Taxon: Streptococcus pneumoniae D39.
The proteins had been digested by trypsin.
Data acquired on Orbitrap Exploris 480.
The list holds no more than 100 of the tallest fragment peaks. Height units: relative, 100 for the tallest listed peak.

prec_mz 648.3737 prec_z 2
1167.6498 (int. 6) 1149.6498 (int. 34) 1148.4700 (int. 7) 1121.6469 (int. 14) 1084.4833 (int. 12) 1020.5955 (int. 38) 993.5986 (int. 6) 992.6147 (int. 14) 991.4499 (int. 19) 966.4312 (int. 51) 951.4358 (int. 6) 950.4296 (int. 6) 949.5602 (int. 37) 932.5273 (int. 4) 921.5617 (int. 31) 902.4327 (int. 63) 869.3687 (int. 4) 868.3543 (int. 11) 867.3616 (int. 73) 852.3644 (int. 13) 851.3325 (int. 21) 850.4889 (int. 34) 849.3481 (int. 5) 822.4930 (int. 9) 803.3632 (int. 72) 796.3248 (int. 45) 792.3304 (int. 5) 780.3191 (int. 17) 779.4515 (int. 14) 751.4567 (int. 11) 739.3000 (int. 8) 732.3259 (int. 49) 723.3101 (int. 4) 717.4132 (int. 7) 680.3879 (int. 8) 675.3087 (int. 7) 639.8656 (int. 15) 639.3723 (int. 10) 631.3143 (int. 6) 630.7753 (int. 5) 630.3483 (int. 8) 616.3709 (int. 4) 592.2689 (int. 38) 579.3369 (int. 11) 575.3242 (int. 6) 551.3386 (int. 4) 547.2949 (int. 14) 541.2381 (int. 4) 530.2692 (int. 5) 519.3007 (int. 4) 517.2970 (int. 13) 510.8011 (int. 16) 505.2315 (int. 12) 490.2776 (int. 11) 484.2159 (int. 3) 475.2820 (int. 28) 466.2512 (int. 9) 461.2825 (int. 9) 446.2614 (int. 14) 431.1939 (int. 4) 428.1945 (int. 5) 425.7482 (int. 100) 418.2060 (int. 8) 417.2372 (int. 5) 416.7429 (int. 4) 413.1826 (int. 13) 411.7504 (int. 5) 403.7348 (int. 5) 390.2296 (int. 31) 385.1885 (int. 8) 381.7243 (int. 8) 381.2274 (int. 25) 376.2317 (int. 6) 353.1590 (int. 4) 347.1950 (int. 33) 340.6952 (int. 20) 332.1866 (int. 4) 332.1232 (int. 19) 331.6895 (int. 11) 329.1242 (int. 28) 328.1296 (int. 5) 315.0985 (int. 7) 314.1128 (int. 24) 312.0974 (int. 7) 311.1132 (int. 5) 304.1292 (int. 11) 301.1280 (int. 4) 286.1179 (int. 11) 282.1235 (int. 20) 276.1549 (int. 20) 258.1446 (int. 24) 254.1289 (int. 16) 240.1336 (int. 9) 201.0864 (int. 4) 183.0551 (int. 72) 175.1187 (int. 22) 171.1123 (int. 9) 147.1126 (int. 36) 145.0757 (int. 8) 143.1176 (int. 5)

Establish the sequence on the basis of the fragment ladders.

The precursor at m/z 648.3737 with charge 2+ has a neutral mass of 1294.733 Da.

y series from the C-terminal end, starting value H2O + H+ (19.018):
y1 147.1126: +128.0948 = K
y2 276.1549: +129.0423 = E
y3 347.1950: +71.0401 = A
y4 446.2614: +99.0664 = V
y5 517.2970: +71.0356 = A
y6 616.3709: +99.0739 = V
y7 717.4132: +101.0423 = T
MH+ minus the last y ion: 578.33 = a gap, left open

The b series goes from the N-terminus, and its starting value is a proton (1.007):
b(n) 466.2512: +465.2439 = a gap, left open
b(n) 579.3369: +113.0857 = L/I
b(n) 680.3879: +101.0510 = T
b(n) 779.4515: +99.0636 = V
b(n) 850.4889: +71.0374 = A
b(n) 949.5602: +99.0713 = V
b(n) 1020.5955: +71.0353 = A
End of the b ladder to MH+ - H2O: 257.13 = perhaps A + W, or E + K, or R + T (order unknown)

Sequence with mass gaps: [gap 465.2439]LTVAVAEK. Leu and Ile weigh the same, so both are written L.

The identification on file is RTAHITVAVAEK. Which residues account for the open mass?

Gap 465.2439 -> RTAH (465.245)
Whole peptide: calculated 1294.736 Da, measured 1294.733.

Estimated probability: 99%
What each peak is: y1 at 147.1126; y2-H2O at 258.1446; y2 at 276.1549; b6-H2O++ at 331.6895; b6++ at 340.6952; y3 at 347.1950; b7-H2O++ at 381.2274; b7++ at 390.2296; b8-H2O++ at 416.7429; b8-NH3++ at 417.2372; b8++ at 425.7482; y4 at 446.2614; b4 at 466.2512; b9++ at 475.2820; b10++ at 510.8011; y5 at 517.2970; a5 at 551.3386; b11++ at 575.3242; b5 at 579.3369; y6 at 616.3709; prec-H2O++ at 639.3723; prec-NH3++ at 639.8656; b6 at 680.3879; y7 at 717.4132; a7 at 751.4567; b7 at 779.4515; a8 at 822.4930; b8 at 850.4889; a9 at 921.5617; b9-NH3 at 932.5273; b9 at 949.5602; b10 at 1020.5955